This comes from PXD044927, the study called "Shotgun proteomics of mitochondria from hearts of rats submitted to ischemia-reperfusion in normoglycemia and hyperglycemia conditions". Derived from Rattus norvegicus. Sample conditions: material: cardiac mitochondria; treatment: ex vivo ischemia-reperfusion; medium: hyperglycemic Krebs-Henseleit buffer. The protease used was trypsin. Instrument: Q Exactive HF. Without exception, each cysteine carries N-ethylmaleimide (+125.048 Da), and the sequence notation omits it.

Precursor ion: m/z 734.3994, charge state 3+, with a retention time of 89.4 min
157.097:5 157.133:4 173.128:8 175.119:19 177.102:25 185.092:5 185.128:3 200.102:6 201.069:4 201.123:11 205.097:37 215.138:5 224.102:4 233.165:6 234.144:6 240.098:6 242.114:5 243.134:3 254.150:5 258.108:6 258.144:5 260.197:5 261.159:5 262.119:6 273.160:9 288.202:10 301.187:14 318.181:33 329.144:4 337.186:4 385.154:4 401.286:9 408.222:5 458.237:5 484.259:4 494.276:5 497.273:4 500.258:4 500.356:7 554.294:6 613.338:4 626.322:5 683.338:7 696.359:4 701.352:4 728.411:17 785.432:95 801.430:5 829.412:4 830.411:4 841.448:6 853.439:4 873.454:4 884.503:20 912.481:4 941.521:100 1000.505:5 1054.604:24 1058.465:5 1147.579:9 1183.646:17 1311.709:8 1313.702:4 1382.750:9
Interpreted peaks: 175.119: y(1), 288.202: y(2), 401.286: y(3), 500.356: y(4), 728.411: y(5), 785.432: y(6), 884.503: y(7), 941.521: y(8), 1054.604: y(9), 1183.646: y(10), 1311.709: y(11), 1382.750: y(12), 205.097: b(2), 318.181: b(3), 1147.579: b(11), 801.430: b(8)-H2O, 177.102: a(2), 157.097: internal-GV, 157.133: internal-LA-CO, 173.128: internal-SL-CO, 185.092: internal-PS, 185.128: internal-LA, 200.102: internal-AQ, 201.123: internal-SL, 215.138: internal-EL-CO, 224.102: internal-GPS-H2O, 233.165: internal-FL-CO, 240.098: internal-QE-H2O, 242.114: internal-GPS, 243.134: internal-EL, 258.108: internal-QE, 261.159: internal-FL, 329.144: internal-AQE, 385.154: internal-VGC, 497.273: internal-PSLAQ
Candidate: GFLFGPSLAQELGVGCVLIR, almost certain, 99%
Modifications: only the fixed ones
Molecular formula: C102H161N25O27S
Theoretical neutral mass: 2200.1714 Da
Precursor mass error: +2.2 ppm
Explained intensity: 78%
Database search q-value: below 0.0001